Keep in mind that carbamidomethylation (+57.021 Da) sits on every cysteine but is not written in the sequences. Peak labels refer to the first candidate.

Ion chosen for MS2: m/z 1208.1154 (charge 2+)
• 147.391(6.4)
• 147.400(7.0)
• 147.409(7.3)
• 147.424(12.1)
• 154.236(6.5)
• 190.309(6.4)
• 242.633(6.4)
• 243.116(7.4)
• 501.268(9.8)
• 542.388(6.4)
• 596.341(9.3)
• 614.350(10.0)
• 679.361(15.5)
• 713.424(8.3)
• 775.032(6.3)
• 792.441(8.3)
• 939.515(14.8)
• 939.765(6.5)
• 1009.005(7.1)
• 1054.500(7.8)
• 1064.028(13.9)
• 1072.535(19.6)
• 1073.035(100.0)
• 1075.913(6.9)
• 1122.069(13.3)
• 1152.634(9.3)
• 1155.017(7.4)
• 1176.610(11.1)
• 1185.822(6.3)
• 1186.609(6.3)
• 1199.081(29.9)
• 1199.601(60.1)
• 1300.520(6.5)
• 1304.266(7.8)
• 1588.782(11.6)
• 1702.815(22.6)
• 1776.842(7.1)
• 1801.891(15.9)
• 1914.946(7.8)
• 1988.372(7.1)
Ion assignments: 501.268 -> b5+, 596.341 -> b6-H2O+, 614.350 -> b6+, 679.361 -> y6+, 713.424 -> b7+, 792.441 -> y7+, 939.515 -> y8+, 1064.028 -> y18-NH3++, 1072.535 -> y18++, 1122.069 -> y19++, 1152.634 -> y10+, 1199.601 -> precursor-NH3++, 1588.782 -> y13+, 1702.815 -> y14+, 1801.891 -> y15+, 1914.946 -> y16+
Shortlist:
1. TAVQTLVNCFENVFISSKTEK [99%]
PTMs: only the fixed ones | Formula: C106H171N27O35S | Share of listed intensity explained: 46% | Neutral mass: 2414.216 Da

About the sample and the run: Experimental condition: run type: standard. Fragment ions were generated by HCD. The peptides are synthetic standards.